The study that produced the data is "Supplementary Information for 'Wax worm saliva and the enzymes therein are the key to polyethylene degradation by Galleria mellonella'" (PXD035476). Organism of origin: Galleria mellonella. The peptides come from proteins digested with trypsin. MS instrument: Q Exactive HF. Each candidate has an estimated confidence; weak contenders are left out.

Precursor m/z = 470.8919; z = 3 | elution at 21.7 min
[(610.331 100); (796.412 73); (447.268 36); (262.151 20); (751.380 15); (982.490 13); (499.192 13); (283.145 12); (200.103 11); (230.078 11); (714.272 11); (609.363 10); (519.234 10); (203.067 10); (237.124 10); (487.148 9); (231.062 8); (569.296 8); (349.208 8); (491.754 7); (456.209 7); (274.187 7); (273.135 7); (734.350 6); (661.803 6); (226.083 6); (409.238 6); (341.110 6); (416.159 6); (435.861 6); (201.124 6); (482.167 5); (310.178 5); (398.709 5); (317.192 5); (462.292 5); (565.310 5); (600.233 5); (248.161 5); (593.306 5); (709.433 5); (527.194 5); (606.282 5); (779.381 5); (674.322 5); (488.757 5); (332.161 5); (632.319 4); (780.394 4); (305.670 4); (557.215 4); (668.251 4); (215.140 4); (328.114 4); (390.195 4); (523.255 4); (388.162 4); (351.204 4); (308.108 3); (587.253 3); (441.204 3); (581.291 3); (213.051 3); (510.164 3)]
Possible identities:
1. AQDNWWYK[+57.0215]SR 90%
Chemical formula: C64H87N19O18; Mass error: +4.4 ppm; Explained intensity: 51%; Bonds covered: 6 of 9; Species: Galleria mellonella; Precursor neutral mass: 1409.654 Da
Assignments: 262.151 = y(2) | 447.268 = y(3) | 610.331 = y(4) | 305.670 = y(4)++ | 796.412 = y(5) | 398.709 = y(5)++ | 982.490 = y(6) | 491.754 = y(6)++ | 606.282 = y(8)++ | 200.103 = b(2) | 593.306 = y(4)-NH3 | 779.381 = y(5)-NH3 | 390.195 = y(5)-NH3++ | 661.803 = y(9)-NH3++ | 230.078 = internal DN | 416.159 = internal DNW